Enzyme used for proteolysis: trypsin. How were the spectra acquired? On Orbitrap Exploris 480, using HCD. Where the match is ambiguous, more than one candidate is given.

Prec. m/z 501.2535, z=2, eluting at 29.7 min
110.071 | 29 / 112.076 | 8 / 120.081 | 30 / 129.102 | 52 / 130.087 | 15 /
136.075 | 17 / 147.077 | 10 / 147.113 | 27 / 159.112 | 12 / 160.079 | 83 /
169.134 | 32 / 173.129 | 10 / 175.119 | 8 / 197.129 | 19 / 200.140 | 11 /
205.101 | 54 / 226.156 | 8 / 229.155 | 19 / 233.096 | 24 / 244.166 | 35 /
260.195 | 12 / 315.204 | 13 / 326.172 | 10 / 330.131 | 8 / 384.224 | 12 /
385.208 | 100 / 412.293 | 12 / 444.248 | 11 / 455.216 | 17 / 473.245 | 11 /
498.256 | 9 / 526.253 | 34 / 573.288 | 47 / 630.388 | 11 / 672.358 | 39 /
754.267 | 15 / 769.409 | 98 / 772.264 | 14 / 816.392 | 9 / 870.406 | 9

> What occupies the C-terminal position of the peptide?
Lysine (K).

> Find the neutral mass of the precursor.
1000.492 Da, where the mass equals 2 times (m/z − 1.00728).

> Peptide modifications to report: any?
No reportable modification.

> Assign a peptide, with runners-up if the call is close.
MTPVEEAPK
Assignment confidence: confident

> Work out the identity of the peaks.
ion	m/z
y7++	385.208
y7	769.409
a2	205.101
y1-H2O	129.102
y5	573.288
y6	672.358
y2	244.166
internal PVEEA	526.253
internal PV-CO	169.134
y1	147.113
b2	233.096
internal PV	197.129
internal PVEE	455.216
y1-NH3	130.087
y3	315.204
y4	444.248
internal PVE	326.172
internal EEA	330.131
y2-H2O	226.156

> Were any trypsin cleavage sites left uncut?
None.

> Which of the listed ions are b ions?
b2.